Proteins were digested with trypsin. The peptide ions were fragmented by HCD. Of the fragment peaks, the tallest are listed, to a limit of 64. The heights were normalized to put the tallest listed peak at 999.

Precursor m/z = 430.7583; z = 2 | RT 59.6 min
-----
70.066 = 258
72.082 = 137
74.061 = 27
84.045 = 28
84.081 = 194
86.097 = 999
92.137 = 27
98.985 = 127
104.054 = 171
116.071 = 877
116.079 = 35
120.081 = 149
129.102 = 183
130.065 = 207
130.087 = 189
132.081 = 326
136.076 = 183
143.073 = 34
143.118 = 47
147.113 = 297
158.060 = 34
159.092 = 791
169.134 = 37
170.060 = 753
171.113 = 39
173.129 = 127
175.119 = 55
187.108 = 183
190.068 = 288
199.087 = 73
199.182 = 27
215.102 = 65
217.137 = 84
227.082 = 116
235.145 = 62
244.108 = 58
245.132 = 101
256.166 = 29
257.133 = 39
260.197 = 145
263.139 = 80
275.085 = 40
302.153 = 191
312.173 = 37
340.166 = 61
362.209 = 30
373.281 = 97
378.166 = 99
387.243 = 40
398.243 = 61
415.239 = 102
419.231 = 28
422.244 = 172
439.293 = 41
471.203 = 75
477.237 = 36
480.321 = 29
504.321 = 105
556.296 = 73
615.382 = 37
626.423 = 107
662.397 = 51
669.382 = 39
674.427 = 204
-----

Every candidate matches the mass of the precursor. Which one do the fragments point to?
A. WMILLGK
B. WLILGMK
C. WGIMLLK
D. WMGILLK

Choose C, WGIMLLK. Matched b and y ions stand at 2 for A, 2 for B, 6 for C and 4 for D.

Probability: 99%
Labelled peaks: imm(K-NH3) at 84.08, imm(L/I) at 86.10, imm(M) at 104.05, y1-H2O at 129.10, y1-NH3 at 130.09, y1 at 147.11, imm(W) at 159.09, b2 at 244.11, y2 at 260.20, int GIM at 302.15, y3 at 373.28, int GIML at 415.24, prec-NH3++ at 422.24, y4 at 504.32, y6 at 674.43